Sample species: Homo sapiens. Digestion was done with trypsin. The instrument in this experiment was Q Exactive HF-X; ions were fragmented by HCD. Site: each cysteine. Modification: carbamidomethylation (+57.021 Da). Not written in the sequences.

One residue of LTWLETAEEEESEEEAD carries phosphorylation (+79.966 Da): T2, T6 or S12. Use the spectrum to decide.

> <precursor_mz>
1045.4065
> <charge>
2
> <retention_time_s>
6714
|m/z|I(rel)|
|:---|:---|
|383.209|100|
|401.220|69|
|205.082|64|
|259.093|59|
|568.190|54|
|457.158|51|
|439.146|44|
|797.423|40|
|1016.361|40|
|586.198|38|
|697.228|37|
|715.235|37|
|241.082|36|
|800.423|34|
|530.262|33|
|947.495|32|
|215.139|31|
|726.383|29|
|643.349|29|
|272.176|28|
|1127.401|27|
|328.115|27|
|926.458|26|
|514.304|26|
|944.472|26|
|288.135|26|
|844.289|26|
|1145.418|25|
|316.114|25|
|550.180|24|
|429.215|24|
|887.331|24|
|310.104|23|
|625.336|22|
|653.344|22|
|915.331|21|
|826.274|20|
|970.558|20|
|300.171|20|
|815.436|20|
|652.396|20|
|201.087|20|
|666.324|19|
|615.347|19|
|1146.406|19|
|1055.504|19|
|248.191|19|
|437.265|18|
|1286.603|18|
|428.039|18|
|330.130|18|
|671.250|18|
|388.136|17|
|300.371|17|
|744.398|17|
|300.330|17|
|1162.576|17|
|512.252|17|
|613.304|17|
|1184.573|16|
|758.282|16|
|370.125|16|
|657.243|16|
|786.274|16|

What is seen for b(6) at 744.398, b(7) at 815.436 and b(8) at 944.472 fits S12 and does not fit T6. Looking at b(2) at 215.139, b(3) at 401.220 and b(5) at 643.349, the match is with S12, not with T2. Site = S12; peptide = LTWLETAEEEES[Phospho]EEEAD.

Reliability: near certain
Annotation:
mz,ion
205.082,y(2)
215.139,b(2)
401.220,b(3)
514.304,b(4)
643.349,b(5)
744.398,b(6)
815.436,b(7)
944.472,b(8)
316.114,y(3)-H2O
383.209,b(3)-H2O
625.336,b(5)-H2O
726.383,b(6)-H2O
797.423,b(7)-H2O
926.458,b(8)-H2O
1055.504,b(9)-H2O
615.347,a(5)
330.130,int(AEE)
370.125,int(EEE-H2O)
388.136,int(EEE)
429.215,int(WLE)
530.262,int(TWLE)